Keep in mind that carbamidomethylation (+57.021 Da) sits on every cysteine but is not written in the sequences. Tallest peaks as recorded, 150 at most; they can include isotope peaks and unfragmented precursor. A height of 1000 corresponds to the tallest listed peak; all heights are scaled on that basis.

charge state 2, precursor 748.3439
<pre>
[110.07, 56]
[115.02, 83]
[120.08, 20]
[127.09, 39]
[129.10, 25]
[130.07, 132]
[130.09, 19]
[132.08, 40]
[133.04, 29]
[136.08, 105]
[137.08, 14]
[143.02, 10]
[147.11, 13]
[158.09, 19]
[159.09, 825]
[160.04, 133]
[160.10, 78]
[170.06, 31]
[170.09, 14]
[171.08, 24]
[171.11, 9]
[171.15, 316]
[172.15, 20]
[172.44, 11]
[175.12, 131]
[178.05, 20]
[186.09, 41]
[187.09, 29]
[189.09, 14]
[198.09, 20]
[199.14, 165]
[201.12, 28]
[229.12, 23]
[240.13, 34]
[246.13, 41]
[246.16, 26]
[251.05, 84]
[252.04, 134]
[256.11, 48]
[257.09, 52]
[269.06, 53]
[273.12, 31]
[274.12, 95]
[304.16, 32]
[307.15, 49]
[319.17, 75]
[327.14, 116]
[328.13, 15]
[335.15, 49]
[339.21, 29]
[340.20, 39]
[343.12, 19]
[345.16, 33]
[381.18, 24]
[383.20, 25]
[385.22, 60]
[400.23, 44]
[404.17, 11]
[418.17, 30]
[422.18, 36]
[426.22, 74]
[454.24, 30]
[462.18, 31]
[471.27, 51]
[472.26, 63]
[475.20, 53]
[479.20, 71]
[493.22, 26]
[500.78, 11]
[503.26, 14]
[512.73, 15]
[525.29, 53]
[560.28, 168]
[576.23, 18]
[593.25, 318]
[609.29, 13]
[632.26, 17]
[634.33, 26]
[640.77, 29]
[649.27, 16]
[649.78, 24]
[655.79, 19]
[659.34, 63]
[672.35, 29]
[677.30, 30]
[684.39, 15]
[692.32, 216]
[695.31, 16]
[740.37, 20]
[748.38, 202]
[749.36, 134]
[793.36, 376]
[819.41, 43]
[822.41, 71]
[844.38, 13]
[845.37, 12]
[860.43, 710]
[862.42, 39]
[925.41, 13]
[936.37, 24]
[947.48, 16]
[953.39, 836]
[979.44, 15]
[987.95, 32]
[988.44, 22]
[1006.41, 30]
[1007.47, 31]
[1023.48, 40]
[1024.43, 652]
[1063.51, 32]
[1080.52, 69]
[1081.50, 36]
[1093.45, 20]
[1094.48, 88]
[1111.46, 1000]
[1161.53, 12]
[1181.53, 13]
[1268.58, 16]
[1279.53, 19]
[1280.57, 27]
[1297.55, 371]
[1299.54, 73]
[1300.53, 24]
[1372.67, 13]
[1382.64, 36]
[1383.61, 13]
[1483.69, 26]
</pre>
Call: VVWSACTVNCGSR
Assignment confidence: 99%
Modifications: only the fixed ones
Elemental formula: C61H98N20O20S2
Calculated monoisotopic mass: 1494.6708 Da
Precursor mass error: +1.7 ppm
Explained intensity: 59%
Bonds covered: 10 of 12
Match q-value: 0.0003
Order not shown by the fragments: G11-S12
Fragment matches: 133.04 -> imm. C(cam) | 158.09 -> y1-NH3 | 159.09 -> imm. W | 160.10 -> imm. W M+1 | 171.15 -> a2 | 172.15 -> a2 M+1 | 175.12 -> y1 | 199.14 -> b2 | 201.12 -> internal-TV | 246.13 -> internal-WS-CO | 256.11 -> internal-WS-H2O | 274.12 -> internal-WS | 319.17 -> y3 | 327.14 -> internal-WSA-H2O | 345.16 -> internal-WSA | 385.22 -> b3 | 454.24 -> b4-H2O | 462.18 -> y4-NH3 | 472.26 -> b4 | 479.20 -> y4 | 512.73 -> y9++ | 525.29 -> b5-H2O | 593.25 -> y5 | 692.32 -> y6 | 793.36 -> y7 | 936.37 -> y8-NH3 | 953.39 -> y8 | 1024.43 -> y9 | 1093.45 -> y10-H2O | 1111.46 -> y10 | 1279.53 -> y11-H2O | 1297.55 -> y11

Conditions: Organism: Enterobacter cloacae. Cells treated overnight with probe plus NV716 were bead-lysed, clicked to desthiobiotin-PEG3-azide and enriched on streptavidin. Proteins ran briefly into a NuPAGE gel and were trypsin digested. LC-MS/MS ran on a Q Exactive Plus with HCD, label-free quantification. Experimental condition: strain: ATCC 23355; material: cell lysate; extract: streptavidin enrichment of click-labelled proteins. Digested with trypsin. MS used: Q Exactive Plus. Note that fragments of known charge are reported as if singly charged.